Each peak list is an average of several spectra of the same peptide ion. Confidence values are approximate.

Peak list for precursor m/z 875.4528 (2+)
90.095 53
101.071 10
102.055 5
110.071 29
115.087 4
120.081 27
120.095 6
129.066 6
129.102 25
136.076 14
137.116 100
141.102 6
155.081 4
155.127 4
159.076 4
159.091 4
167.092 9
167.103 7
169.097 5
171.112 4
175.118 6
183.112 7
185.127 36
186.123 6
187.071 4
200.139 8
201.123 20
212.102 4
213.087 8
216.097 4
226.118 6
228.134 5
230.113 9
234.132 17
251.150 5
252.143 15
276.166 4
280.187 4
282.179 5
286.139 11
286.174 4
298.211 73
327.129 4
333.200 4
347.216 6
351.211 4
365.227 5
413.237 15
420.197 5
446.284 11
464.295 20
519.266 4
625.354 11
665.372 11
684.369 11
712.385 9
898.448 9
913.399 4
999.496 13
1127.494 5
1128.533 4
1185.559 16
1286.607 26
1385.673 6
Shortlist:
- LDK[Label:13C(6)15N(2)]VTGETGEAIDDLR[Label:13C(6)15N(4)] | 99%
PTMs: a heavy SILAC label on K3 and a heavy SILAC label on R16; Formula: C60[13C]12H122N14[15N]6O29; Protein's organism: Escherichia coli
Assigned peaks: y(1)+ at 185.127, y(2)+ at 298.211, y(3)+ at 413.237, y(6)+ at 712.385, y(8)+ at 898.448, y(9)+ at 999.496, y(10)+ at 1128.533, y(11)+ at 1185.559, y(12)+ at 1286.607, y(13)+ at 1385.673, b(3)+ at 365.227, b(4)+ at 464.295, b(3)-H2O+ at 347.216, b(4)-H2O+ at 446.284, a(2)+ at 201.123, internal-DK[Label:13C(6)15N(2)]V at 351.211, immonium E at 102.055

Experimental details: The specimen is from Escherichia coli. Fragmentation used: HCD.